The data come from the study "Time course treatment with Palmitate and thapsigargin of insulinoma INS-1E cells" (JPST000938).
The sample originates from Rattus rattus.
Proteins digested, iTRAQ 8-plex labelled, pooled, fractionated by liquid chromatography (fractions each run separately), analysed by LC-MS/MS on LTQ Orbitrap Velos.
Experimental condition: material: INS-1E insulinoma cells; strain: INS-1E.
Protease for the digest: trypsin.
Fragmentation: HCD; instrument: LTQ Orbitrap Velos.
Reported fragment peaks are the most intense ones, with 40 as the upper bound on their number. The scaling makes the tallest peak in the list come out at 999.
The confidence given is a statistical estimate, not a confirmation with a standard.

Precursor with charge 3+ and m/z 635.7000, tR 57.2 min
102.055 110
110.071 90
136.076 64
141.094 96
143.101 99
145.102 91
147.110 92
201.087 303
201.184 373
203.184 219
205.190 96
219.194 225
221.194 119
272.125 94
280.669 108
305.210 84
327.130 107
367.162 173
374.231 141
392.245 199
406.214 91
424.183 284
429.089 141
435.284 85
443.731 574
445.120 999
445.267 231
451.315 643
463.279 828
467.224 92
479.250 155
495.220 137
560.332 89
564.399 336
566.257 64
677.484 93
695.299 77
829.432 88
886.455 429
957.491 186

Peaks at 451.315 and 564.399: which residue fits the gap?
Gap 113.084: leucine or isoleucine (L/I), residue mass 113.084.

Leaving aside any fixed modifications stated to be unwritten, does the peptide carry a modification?
Yes. Present: an iTRAQ 8-plex tag on the N-terminus and an iTRAQ 8-plex tag on K14.

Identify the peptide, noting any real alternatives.
* [iTRAQ8plex]-SAPPGDGAAEALLK[iTRAQ8plex] - 99%

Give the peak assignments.
102.055 immonium E; 272.125 int. AAE; 305.210 whole tag; 327.130 int. PGDG; 367.162 int. PPGD; 392.245 b1; 424.183 int. PPGDG; 435.284 a2; 445.267 b2-H2O; 451.315 y1; 463.279 b2; 495.220 int. PPGDGA; 560.332 b3; 564.399 y2; 677.484 y3; 829.432 b6; 886.455 b7; 957.491 b8

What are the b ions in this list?
b1, b2, b3, b6, b7 and b8.

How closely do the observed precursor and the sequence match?
The calculated m/z comes out at 635.7016, for an error of -2.5 ppm.

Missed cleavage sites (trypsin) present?
Count: 0.